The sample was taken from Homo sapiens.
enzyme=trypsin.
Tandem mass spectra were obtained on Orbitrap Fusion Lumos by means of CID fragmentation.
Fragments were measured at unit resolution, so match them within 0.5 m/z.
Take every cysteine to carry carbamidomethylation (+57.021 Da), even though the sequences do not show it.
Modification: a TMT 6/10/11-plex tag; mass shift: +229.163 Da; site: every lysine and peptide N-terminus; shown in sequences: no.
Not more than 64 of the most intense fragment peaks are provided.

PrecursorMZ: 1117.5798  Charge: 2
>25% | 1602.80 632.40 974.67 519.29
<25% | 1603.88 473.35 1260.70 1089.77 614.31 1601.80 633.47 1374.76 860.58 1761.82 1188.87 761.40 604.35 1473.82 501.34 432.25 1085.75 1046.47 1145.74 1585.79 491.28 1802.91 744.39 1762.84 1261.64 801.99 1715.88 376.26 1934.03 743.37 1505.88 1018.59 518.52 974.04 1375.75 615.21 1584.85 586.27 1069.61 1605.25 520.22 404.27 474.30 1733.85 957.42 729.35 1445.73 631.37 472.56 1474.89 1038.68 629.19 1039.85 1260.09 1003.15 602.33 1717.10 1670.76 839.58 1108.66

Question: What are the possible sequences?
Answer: AMSIPMWVDNVQCPK (confidence 99%)

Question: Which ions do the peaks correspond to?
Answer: 376.26 y1, 404.27 a2, 432.25 b2, 473.35 y2, 474.30 y2 13C, 491.28 a3, 501.34 b3-H2O, 519.29 b3, 520.22 b3 13C, 604.35 a4, 614.31 b4-H2O, 615.21 b4-H2O 13C, 632.40 b4, 743.37 y4-H2O, 761.40 y4, 801.99 y11²⁺, 860.58 y5 or b6, 974.67 y6, 1018.59 a7, 1046.47 b7, 1089.77 y7, 1145.74 b8, 1188.87 y8, 1260.70 b9, 1261.64 b9 13C, 1374.76 y9 or b10, 1473.82 b11, 1474.89 b11 13C, 1505.88 y10, 1585.79 y11-NH3, 1601.80 b12, 1602.80 y11, 1603.88 y11 13C, 1715.88 y12, 1761.82 b13, 1762.84 b13 13C, 1802.91 y13, 1934.03 y14

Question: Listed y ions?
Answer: y1, y2, y4, y6, y7, y8, y10, y11, y12, y13 and y14.